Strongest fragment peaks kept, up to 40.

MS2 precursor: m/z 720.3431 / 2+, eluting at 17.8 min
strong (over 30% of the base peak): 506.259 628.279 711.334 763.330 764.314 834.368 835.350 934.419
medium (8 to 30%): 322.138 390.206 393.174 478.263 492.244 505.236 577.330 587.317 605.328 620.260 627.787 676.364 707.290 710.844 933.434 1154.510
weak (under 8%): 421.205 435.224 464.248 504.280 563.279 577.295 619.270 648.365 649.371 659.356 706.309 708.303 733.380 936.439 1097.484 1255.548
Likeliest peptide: LATGYVAGSDN(+0.98)SGAR
Estimated confidence: very strong, 98%
Mods: deamidation on N11 | Formula: C59H94N18O24 | Calculated mass: 1438.6688 Da | Bonds covered: 10 of 14 | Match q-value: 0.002 | Protein: Minor tail protein gp31 C-terminal domain-containing protein (4, Q9B0B7) | Protein positions: 314-328 | Protein's organism: Mycobacterium phage | Observed mass: 1438.672 Da
Explained peaks: 390.206: y4; 505.236: y5; 620.260: y6; 707.290: y7; 764.314: y8; 835.350: y9; 934.419: y10; 1097.484: y11; 1154.510: y12; 1255.548: y13; 628.279: y13++; 506.259: b5; 605.328: b6; 676.364: b7; 733.380: b8; 619.270: y13-H2O++; 587.317: b6-H2O; 478.263: a5; 577.330: a6; 648.365: a7; 711.334: parent-H2O++; 322.138: TGY internal; 393.174: ATGY internal; 421.205: TGYV internal

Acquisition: The biological source of the sample is Mycobacterium phage Bxb1. Sample details: material: purified phage particles; extract: SDS lysate, S-trap tryptic digest. Proteolysis: trypsin. Measurements were performed with timsTOF Pro 2 as the instrument.